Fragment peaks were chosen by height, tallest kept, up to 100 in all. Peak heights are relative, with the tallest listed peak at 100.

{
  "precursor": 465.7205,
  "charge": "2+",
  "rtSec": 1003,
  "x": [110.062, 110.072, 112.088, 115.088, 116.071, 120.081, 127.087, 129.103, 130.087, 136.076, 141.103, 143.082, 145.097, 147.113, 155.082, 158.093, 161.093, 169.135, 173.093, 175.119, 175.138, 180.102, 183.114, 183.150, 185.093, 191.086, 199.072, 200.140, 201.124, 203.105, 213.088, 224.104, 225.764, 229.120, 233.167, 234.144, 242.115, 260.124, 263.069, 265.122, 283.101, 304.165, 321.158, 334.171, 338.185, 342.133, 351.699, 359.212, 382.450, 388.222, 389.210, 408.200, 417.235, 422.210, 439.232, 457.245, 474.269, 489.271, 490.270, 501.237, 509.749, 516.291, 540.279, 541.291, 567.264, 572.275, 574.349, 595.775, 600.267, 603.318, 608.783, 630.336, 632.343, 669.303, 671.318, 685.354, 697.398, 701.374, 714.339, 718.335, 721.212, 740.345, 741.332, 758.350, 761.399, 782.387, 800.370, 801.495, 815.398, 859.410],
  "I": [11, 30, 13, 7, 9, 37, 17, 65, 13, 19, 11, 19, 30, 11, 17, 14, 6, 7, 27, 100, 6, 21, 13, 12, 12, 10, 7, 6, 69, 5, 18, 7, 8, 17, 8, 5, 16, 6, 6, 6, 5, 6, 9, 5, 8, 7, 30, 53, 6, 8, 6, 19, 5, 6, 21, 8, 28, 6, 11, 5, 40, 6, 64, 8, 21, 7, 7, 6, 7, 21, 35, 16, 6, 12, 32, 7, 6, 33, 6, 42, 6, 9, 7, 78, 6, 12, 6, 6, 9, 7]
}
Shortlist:
1. ATSMTTYR, probability 99%
PTMs: none; Elemental formula: C38H63N11O14S; Calculated mass: 929.4277 Da; Matched intensity: 32%; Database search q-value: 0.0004; Precursor neutral mass: 929.426 Da; Residues the ladder does not order: none
Fragment ions: 175.119: y1, 338.185: y2, 439.232: y3, 540.279: y4, 671.318: y5, 758.350: y6, 859.410: y7, 173.093: b2, 260.124: b3, 158.093: y1-NH3, 321.158: y2-NH3, 422.210: y3-NH3, 740.345: y6-H2O, 741.332: y6-NH3, 155.082: b2-H2O, 242.115: b3-H2O, 145.097: a2, 112.088: imm. R-NH3, 136.076: imm. Y

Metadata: Proteins were cut into peptides with trypsin. Fragmentation used: HCD.